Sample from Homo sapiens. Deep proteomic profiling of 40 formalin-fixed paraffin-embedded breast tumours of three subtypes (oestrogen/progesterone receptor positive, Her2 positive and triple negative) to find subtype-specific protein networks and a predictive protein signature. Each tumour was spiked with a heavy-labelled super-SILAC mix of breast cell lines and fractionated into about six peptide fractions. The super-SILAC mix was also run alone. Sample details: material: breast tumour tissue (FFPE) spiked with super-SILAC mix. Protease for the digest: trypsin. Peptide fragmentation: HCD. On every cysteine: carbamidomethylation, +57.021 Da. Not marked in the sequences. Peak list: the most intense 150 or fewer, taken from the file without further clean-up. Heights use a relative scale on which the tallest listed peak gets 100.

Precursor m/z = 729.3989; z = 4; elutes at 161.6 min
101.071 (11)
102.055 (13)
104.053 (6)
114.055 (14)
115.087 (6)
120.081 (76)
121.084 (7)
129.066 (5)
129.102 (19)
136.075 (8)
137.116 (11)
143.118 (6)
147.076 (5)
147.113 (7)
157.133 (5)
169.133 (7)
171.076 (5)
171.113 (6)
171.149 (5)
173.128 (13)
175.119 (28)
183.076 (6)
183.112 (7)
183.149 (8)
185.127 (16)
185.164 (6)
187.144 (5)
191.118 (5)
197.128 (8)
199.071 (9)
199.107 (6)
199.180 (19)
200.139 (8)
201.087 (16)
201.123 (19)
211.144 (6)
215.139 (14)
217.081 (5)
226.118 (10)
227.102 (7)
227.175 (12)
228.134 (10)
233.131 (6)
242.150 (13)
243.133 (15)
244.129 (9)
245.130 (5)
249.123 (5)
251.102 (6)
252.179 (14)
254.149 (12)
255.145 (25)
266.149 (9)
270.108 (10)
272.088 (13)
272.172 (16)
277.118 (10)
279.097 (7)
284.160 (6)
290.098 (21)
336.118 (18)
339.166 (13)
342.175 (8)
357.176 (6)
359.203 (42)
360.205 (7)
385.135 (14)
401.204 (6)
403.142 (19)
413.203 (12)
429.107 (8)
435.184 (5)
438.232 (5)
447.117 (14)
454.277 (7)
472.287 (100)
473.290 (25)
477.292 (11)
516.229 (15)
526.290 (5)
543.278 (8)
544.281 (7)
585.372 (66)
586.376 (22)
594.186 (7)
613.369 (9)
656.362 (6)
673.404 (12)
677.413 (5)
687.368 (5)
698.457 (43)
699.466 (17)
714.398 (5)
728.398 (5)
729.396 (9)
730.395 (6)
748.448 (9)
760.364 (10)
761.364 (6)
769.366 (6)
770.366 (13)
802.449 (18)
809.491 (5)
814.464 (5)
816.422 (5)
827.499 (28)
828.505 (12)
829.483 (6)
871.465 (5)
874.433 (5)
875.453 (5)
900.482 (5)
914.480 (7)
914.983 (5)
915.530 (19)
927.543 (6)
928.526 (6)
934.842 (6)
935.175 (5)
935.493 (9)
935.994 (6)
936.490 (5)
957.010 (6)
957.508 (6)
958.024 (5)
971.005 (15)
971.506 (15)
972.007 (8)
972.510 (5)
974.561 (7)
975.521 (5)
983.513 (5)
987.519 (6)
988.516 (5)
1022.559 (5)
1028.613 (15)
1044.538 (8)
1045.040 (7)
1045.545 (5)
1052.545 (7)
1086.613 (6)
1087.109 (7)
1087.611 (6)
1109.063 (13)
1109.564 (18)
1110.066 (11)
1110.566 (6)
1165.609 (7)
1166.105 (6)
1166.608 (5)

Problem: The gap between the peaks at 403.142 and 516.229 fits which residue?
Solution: The gap amounts to 113.087; the matching residue is leucine or isoleucine (L/I) at residue mass 113.084.

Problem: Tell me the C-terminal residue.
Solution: That is arginine (R).

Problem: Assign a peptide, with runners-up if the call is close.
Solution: (+42.01)-ASSDIQVKELEKRASGQAFELILSPR
Est. probability: 99%

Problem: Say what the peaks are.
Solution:
472.287  y4
120.081  immonium F
585.372  y5
698.457  y6
359.203  y3
175.119  y1
827.499  y7
255.145  y2-NH3
473.290  y4 M+1
586.376  y5 M+1
290.098  int(SSD)
201.123  int(LS)
199.180  int(LI-CO)
403.142  b4
1109.564  b20++ M+1
699.466  y6 M+1
201.087  b2
272.172  y2
516.229  b5
971.506  b18++ M+1
243.133  int(EL)
971.005  b18++
385.135  b4-H2O
114.055  b1
215.139  int(EL-CO)
272.088  int(SSD-H2O)
242.150  int(IQ)
102.055  immonium E
173.128  int(LS-CO)
1109.063  b20++
828.505  y7 M+1
227.175  int(LI)
1110.066  b20++ M+2
101.071  immonium Q
228.134  y4-NH3++
277.118  int(FE)
270.108  b3-H2O
935.493  b17++
729.396  precursor++++
342.175  y3-NH3
1044.538  b19++
972.007  b18++ M+2
360.205  y3 M+1
183.112  int(LS-H2O)
1087.109  y19++ M+1
1165.609  b21++
454.277  y4-H2O
1045.040  b19++ M+1
121.084  immonium F M+1
974.561  y8
357.176  int(DIQ)
1110.566  b20++ M+3
1166.105  b21++ M+1
1087.611  y19++ M+2
183.076  b2-H2O
1086.613  y19++
935.994  b17++ M+1
1045.545  b19++ M+2
936.490  b17++ M+2
1166.608  b21++ M+2
249.123  int(FE-CO)
1022.559  y18++
972.510  b18++ M+3
809.491  y7-H2O

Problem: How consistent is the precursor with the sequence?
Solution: We calculate m/z 729.3963, so the error is +3.6 ppm.

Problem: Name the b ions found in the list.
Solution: b1, b2, b4, b5, b17, b18, b19, b20 and b21.

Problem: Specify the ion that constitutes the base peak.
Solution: The signal at m/z 472.287 is annotated y4: the last 4 residues (LSPR), charge 1+.